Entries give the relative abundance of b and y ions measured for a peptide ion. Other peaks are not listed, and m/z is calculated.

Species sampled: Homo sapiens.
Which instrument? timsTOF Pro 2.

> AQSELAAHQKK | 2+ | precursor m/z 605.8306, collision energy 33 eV
416.178 = 13 b4
529.262 = 80 b5
540.325 = 100 y4
600.299 = 45 b6
611.362 = 46 y5
682.399 = 13 y6
795.484 = 13 y7
924.526 = 42 y8
936.453 = 73 b9
1011.558 = 46 y9

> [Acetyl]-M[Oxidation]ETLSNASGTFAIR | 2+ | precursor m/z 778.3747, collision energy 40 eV
190.053 = 61 b1
288.203 = 100 y2
319.096 = 51 b2
359.240 = 61 y3
420.144 = 52 b3
506.309 = 51 y4
533.228 = 56 b4
620.260 = 24 b5
664.378 = 52 y6
751.410 = 46 y7
805.340 = 57 b7
822.447 = 46 y8
936.490 = 57 y9
1023.522 = 90 y10
1136.606 = 49 y11
1237.654 = 13 y12
1268.546 = 26 b12
1366.696 = 28 y13

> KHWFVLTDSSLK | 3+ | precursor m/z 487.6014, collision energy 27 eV
260.197 = 24 y2
266.161 = 21 b2
347.229 = 48 y3
349.692 = 10 b5^2
434.261 = 8 y4
452.240 = 24 b3
549.288 = 17 y5
599.309 = 26 b4
650.336 = 100 y6
698.377 = 22 b5
763.420 = 44 y7
811.461 = 18 b6

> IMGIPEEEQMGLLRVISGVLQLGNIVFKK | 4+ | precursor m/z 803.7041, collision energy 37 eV
245.132 = 42 b2
302.153 = 100 b3
415.237 = 21 b4
422.276 = 23 y3
459.792 = 55 y8^2
521.345 = 10 y4
580.364 = 43 y10^2
658.408 = 32 y12^2
701.924 = 10 y13^2
770.375 = 13 b7
799.407 = 62 b14^2
805.493 = 33 y7
918.577 = 22 y8
942.593 = 52 y17^2
1027.646 = 11 y19^2
1093.166 = 25 y20^2
1157.196 = 25 y21^2
1159.720 = 11 y10
1221.717 = 43 y22^2
1286.238 = 62 y23^2
1399.286 = 71 y25^2
1402.842 = 12 y13
1597.808 = 27 b14

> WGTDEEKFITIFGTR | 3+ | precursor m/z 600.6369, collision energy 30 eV
244.108 = 14 b2
333.188 = 12 y3
345.156 = 13 b3
460.183 = 14 b4
480.257 = 44 y4
541.821 = 76 y9^2
589.225 = 37 b5
593.341 = 72 y5
606.343 = 46 y10^2
670.864 = 6 y11^2
694.388 = 100 y6
718.268 = 6 b6
728.378 = 17 y12^2
778.901 = 22 y13^2
807.412 = 40 y14^2
807.472 = 28 y7
846.363 = 8 b7
954.541 = 50 y8
993.431 = 7 b8
1082.636 = 15 y9
1106.515 = 19 b9
1207.563 = 59 b10

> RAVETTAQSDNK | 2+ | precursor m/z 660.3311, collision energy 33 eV
456.257 = 100 b4
658.352 = 26 b6
662.310 = 14 y6
857.448 = 14 b8
864.406 = 31 y8
993.448 = 14 y9
1059.506 = 55 b10
1163.554 = 49 y11